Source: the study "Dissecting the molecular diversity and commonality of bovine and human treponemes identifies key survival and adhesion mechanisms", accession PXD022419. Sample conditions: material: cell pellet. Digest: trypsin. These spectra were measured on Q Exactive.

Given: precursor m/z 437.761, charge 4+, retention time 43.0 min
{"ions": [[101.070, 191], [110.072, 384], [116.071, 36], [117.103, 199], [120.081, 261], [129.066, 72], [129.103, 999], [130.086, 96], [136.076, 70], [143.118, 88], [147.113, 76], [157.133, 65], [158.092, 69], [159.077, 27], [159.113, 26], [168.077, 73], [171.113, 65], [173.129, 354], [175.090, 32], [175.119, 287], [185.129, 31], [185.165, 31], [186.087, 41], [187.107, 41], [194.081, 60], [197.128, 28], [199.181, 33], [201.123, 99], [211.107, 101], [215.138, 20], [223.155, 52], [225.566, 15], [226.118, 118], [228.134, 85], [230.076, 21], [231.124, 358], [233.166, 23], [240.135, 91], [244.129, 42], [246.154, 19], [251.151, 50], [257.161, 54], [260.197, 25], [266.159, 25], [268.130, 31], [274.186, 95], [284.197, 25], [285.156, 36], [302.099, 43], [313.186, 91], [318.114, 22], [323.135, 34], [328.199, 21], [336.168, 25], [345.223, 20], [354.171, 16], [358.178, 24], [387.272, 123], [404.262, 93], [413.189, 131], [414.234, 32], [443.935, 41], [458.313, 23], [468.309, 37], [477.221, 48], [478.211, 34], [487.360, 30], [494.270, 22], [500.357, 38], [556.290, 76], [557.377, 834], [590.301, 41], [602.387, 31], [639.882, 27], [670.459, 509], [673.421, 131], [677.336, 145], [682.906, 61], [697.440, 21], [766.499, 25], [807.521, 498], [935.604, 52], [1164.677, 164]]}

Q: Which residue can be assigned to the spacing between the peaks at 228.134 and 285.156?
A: Peak-to-peak difference 57.022; matches glycine (G), residue mass 57.021.

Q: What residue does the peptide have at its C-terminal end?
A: Arginine, written R.

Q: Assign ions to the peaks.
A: 175.119 [y_1 +R], 274.186 [y_2 +V], 387.272 [y_3 +I], 500.357 [y_4 +I], 557.377 [y_5 +G], 670.459 [y_6 +I], 807.521 [y_7 +H], 404.262 [y_7 2+], 935.604 [y_8 +K], 468.309 [y_8 2+], 1164.677 [y_10 +ND], 682.906 [y_12 2+ +SI], 228.134 [b_2 +VQ], 285.156 [b_3 +G], 158.092 [y_1-NH3], 211.107 [b_2-NH3], 268.130 [b_3-NH3], 257.161 [a_3], 143.118 [int(IG-CO)], 159.113 [int(VS-CO)], 171.113 [int(IG)], 173.129 [int(SI-CO)], 186.087 [int(QG)], 187.107 [int(VS)], 201.123 [int(SI)], 223.155 [int(HI-CO)], 230.076 [int(ND)], 244.129 [int(DK)], 251.151 [int(HI)], 266.159 [int(KH)], 284.197 [int(IGI)], 414.234 [int(VSIN)], 494.270 [int(DKHI)], 101.070 [imm(Q)], 110.072 [imm(H)]

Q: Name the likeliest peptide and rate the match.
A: VQGVSINDKHIGIIVR
Confidence: near certain, 99%